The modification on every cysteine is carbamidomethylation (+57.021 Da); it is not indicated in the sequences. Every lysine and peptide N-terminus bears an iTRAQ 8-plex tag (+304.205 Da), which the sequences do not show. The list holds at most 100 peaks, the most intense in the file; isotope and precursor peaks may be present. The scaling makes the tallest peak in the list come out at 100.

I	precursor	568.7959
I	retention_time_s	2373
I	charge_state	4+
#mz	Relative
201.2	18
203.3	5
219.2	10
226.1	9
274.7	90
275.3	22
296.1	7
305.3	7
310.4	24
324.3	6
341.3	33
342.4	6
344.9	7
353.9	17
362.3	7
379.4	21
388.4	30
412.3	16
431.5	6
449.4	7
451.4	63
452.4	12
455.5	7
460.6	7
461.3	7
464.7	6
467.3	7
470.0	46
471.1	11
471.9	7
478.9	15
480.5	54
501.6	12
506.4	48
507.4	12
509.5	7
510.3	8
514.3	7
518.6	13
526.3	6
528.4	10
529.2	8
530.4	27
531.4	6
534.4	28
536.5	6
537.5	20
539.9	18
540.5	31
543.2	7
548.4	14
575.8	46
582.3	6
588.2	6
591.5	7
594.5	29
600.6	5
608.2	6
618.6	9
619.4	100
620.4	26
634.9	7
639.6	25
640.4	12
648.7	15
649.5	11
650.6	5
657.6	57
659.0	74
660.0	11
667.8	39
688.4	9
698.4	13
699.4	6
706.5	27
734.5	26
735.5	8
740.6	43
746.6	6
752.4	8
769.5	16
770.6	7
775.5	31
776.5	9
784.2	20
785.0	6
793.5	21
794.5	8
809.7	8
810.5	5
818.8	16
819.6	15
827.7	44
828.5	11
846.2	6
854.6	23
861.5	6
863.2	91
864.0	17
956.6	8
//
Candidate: GSGISSYENNPQDAPK
How sure: 0.99
Modifications: only the fixed ones
Elemental formula: C83[13C]14H154N26[15N]2O34
Error: -2.1 ppm
Intensity explained: 47%
Bonds covered: 12 of 15
Protein match: Ectonucleoside triphosphate diphosphohydrolase 3 (Entpd3, A0A0G2K5S7)
Residues: 100-115
Measured neutral mass: 2271.154 Da
Residues whose order the peaks leave open: I4-S5, P11-Q12, D13-A14
Annotated peaks: y3^2 or b4^2 310.4 | b1 362.3 | b2 449.4 | y1 451.4 | y1+i 452.4 | y6^2 480.5 | b3 506.4 | b3+i 507.4 | y2-H2O 530.4 | y2-H2O+i 531.4 | b8-H2O^2 534.4 | y7^2 537.5 | y2 548.4 | y8^2 594.5 | y3 or b4 619.4 | b10^2 657.6 | y9^2 659.0 | b5-H2O 688.4 | b5 706.5 | y4 734.5 | y4+i 735.5 | y10^2 740.6 | y11^2 784.2 | b6 793.5 | b6+i 794.5 | y12^2 or b13^2 827.7 | b14^2 863.2 | b7 956.6

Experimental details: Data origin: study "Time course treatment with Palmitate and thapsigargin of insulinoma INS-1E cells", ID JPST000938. Taxon: Rattus rattus. The sample: material: INS-1E insulinoma cells; strain: INS-1E. For digestion, trypsin was used. MS instrument: LTQ Orbitrap Velos | fragmentation: CID. Fragments were measured at unit resolution, so match them within 0.5 m/z.